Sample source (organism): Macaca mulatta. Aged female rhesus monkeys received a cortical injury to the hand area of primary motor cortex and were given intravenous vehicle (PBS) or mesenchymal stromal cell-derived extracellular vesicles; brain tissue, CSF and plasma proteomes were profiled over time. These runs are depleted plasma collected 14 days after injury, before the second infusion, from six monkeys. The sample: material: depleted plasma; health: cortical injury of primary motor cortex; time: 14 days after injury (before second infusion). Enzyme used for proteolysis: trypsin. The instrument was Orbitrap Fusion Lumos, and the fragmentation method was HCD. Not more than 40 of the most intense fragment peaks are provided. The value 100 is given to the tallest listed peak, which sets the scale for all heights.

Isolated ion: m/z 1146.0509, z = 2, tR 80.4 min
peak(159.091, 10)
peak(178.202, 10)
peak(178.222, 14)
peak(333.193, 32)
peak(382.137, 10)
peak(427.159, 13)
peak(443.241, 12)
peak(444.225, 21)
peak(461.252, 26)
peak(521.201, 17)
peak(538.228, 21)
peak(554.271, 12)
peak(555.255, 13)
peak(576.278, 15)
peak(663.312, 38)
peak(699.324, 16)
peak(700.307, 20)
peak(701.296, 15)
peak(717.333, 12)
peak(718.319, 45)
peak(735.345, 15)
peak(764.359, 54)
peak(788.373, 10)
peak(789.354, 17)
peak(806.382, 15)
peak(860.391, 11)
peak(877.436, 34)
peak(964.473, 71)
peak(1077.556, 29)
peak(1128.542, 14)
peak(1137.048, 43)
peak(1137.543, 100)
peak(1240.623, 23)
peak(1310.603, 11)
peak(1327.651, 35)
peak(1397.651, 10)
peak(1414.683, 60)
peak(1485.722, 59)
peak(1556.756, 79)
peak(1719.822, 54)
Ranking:
1. QSNNKYAASSYLSLTSDQWK (99%)
Calculated mass: 2290.0866 Da; Error: +0.3 ppm; Share of listed intensity explained: 81%; Bonds covered: 12 of 19; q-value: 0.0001; Residues the ladder does not order: Q1-K5, A8-S10, W19-K20
Marked peaks: 333.193 -> y2; 461.252 -> y3; 576.278 -> y4; 663.312 -> y5; 764.359 -> y6; 877.436 -> y7; 964.473 -> y8; 1077.556 -> y9; 1240.623 -> y10; 1485.722 -> y13; 1556.756 -> y14; 1719.822 -> y15; 735.345 -> b6; 806.382 -> b7; 443.241 -> y3-H2O; 444.225 -> y3-NH3; 427.159 -> b4-NH3; 554.271 -> b5-H2O; 555.255 -> b5-NH3; 717.333 -> b6-H2O; 718.319 -> b6-NH3; 788.373 -> b7-H2O; 789.354 -> b7-NH3; 860.391 -> b8-NH3; 1310.603 -> b12-NH3; 1397.651 -> b13-NH3; 699.324 -> b13-NH3++; 1137.048 -> p-H2O++; 1137.543 -> p-NH3++; 159.091 -> imm W